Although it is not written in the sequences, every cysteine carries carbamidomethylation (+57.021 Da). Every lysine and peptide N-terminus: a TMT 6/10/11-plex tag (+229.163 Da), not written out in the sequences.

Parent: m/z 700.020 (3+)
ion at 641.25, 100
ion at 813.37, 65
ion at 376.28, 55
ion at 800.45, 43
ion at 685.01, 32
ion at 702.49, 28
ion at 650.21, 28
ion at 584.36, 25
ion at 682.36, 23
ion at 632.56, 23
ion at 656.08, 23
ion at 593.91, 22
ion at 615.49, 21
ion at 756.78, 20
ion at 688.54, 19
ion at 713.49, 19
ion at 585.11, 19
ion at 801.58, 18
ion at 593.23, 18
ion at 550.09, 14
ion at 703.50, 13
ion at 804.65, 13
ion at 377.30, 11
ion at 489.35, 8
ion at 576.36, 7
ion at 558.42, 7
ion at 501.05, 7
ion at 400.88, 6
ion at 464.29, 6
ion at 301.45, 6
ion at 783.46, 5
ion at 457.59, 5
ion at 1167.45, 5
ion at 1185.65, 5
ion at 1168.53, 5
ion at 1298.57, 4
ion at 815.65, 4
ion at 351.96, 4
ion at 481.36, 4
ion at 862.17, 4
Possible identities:
1. TYTSTSNNSISGS[Phospho]LK (confidence 90%)
2. TYTSTSNNSIS[Phospho]GSLK (confidence 10%)
Modified residues: phosphorylation on S13 | Molecular formula: C80[13C]8H147N20[15N]2O34P | Theoretical neutral mass: 2097.0397 Da | Backbone bonds with an ion: 6 of 14 | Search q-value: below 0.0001 | Source protein: Protein AF-10 (MLLT10, P55197) | Protein positions: 266-280 | Protein's organism: Homo sapiens
Peak labels for the leading candidate: 813.37 = b_14-98^2; 376.28 = y_1; 800.45 = y_5; 702.49 = y_5-98; 584.36 = b_9-18^2; 682.36 = b_4; 756.78 = b_13-98^2; 801.58 = y_5 isotope; 593.23 = b_9^2; 550.09 = b_8^2; 703.50 = y_5-98 isotope; 377.30 = y_1 isotope; 489.35 = y_2; 558.42 = y_3-98; 501.05 = y_7^2; 400.88 = y_5^2; 1167.45 = b_9-18; 1185.65 = b_9; 815.65 = y_6-98; 351.96 = y_5-98^2; 862.17 = b_14^2

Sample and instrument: Species: Homo sapiens. Experimental condition: strain: ALL-5 primary acute lymphoblastic leukemia cells; material: cells (G1 phase, elutriated); health: acute lymphoblastic leukemia; medium: Iscove's Modified Dulbecco's Medium with supplements; extract: phosphopeptide enriched (TiO2 and Fe-NTA). Enzyme: trypsin. Mass spectrometer: Orbitrap Fusion Lumos. The fragment scans are low resolution (about ±0.5 m/z).